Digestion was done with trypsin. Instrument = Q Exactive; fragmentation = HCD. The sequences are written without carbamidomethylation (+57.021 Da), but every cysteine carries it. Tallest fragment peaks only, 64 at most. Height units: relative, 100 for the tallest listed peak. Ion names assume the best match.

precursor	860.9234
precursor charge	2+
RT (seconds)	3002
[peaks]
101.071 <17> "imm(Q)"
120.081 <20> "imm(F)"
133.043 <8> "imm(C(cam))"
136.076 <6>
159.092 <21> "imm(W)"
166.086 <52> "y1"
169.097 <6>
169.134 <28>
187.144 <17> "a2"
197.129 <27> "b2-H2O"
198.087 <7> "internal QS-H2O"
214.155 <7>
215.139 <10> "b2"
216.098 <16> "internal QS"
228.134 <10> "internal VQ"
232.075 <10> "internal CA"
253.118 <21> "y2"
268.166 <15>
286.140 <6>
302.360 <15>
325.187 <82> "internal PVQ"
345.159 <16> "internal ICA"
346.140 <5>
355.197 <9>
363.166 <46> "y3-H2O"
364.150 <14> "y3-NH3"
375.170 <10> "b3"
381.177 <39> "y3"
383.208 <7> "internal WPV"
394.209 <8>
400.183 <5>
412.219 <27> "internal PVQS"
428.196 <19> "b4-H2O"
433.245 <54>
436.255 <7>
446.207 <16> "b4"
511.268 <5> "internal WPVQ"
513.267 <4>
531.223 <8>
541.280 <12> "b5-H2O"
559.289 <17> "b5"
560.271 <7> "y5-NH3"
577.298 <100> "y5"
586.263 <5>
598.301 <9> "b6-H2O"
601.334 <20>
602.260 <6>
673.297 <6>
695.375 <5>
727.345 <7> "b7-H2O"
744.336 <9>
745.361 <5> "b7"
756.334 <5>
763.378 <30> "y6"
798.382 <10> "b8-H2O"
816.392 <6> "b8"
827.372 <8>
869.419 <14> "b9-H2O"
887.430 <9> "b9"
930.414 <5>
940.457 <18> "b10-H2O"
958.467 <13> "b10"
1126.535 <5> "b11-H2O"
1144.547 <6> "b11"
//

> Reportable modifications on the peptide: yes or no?
None.

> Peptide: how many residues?
16 residues long.

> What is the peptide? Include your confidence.
TICALGEAAAWPVQSF, near certain, 99%